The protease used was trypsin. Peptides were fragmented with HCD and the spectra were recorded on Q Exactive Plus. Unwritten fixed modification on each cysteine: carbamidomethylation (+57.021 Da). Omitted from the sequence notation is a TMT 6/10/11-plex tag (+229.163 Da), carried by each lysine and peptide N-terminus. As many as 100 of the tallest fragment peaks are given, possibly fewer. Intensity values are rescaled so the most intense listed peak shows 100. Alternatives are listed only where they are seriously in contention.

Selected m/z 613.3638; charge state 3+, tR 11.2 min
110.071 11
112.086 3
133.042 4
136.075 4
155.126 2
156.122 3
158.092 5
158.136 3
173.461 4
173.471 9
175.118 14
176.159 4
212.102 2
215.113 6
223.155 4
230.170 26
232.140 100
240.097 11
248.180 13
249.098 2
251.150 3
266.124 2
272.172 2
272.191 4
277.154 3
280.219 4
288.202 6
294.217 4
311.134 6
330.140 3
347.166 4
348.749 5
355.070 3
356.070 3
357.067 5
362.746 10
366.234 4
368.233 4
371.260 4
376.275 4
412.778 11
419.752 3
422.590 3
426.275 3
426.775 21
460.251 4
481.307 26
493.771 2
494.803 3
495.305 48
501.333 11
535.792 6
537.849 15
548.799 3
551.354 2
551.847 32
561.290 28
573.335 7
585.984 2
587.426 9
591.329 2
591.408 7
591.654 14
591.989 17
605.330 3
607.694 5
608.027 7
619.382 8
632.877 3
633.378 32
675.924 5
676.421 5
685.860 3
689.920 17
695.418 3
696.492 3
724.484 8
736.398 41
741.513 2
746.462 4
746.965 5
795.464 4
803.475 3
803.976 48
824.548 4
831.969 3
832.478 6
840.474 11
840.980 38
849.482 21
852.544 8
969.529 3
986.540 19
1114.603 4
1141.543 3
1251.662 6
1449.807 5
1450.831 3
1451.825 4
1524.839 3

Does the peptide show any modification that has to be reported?
No modification to report.

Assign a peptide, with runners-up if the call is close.
KHQHIYIIDGR
Certainty: 0.99

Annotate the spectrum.
110.07	Imm-H
112.09	Imm-R-NH3
136.08	Imm-Y
158.09	y1-NH3
175.12	y1
215.11	y2-NH3
223.16	internal HI-CO
230.17	cleaved tag
232.14	y2
251.15	internal HI
266.12	internal HQ
277.15	internal IY
294.22	b1^2
330.14	y3-NH3
347.17	y3
362.75	b2^2
426.78	b3^2
460.25	y4
493.77	y8^2
495.31	b4^2
548.80	y9-H2O^2
551.85	b5^2
573.34	y5
587.43	b1
633.38	b6^2
689.92	b7^2
696.49	a2
724.48	b2
736.40	y6
746.46	b8^2
746.97	b8^2 iso1
795.46	b9-NH3^2
803.98	b9^2
824.55	a3
832.48	b10^2
849.48	y7
852.54	b3
986.54	y8
1114.60	y9
1251.66	y10

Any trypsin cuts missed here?
Yes: after K1 (1 in all).

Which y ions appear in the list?
y1, y2, y3, y4, y5, y6, y7, y8, y9 and y10.

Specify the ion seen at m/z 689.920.
The ion at m/z 689.920 is b7^2, corresponding to the first 7 residues (KHQHIYI), charge 2+.